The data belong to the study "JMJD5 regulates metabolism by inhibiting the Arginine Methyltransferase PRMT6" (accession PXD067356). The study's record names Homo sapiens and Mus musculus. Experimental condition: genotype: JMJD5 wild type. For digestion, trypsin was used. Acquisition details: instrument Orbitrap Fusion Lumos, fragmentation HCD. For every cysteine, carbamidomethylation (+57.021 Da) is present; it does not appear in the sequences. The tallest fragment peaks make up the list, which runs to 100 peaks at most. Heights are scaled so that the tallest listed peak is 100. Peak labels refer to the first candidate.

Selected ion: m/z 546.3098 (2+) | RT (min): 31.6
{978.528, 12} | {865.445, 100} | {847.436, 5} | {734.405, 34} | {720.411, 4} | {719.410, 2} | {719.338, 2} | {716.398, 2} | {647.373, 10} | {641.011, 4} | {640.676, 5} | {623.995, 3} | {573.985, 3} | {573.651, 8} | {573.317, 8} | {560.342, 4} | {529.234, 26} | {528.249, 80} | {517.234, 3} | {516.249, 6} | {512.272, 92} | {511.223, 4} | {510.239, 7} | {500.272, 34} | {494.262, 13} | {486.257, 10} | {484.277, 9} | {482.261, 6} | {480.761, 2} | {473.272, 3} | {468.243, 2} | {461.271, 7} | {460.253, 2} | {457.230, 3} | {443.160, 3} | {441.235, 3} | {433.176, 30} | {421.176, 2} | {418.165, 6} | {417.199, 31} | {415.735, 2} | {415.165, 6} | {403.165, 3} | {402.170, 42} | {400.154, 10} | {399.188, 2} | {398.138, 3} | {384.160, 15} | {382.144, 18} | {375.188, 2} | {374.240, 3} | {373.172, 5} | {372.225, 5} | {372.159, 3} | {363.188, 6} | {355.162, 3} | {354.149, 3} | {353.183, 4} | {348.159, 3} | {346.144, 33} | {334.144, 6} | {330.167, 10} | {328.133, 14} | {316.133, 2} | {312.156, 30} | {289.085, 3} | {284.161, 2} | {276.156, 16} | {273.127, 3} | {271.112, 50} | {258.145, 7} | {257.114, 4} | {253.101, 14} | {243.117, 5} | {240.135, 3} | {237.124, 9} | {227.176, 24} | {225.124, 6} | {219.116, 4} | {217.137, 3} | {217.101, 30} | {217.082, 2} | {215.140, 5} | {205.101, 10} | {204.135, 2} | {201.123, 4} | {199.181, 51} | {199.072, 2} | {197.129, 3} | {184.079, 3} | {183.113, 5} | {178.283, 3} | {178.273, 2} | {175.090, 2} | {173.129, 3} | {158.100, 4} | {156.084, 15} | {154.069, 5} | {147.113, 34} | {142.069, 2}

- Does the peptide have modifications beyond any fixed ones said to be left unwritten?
  Negative.

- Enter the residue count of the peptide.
  10 residues.

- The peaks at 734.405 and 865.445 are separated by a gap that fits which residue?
  The gap is 131.040, which matches methionine (M), residue mass 131.040.

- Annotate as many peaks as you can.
  y1 +K (147.113); y3 +NL (374.240); y4 +S (461.271); y5 +V (560.342); y6 +S (647.373); y7 +S (734.405); y8 +M (865.445); y9 +I (978.528); b2 +II (227.176); y7-H2O (716.398); y8-H2O (847.436); y9-H2O^2 (480.761); a2 (199.181)

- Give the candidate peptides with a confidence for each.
  IIMSSVSNLK
Est. probability: 0.99

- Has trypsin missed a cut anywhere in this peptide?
  Zero.

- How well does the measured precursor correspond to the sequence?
  The m/z should be 546.3101 in theory, so the error is -0.5 ppm.

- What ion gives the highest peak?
  Ion: y8. m/z: 865.445. Corresponds to the last 8 residues (MSSVSNLK), charge 1+.

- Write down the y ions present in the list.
  y1, y3, y4, y5, y6, y7, y8 and y9.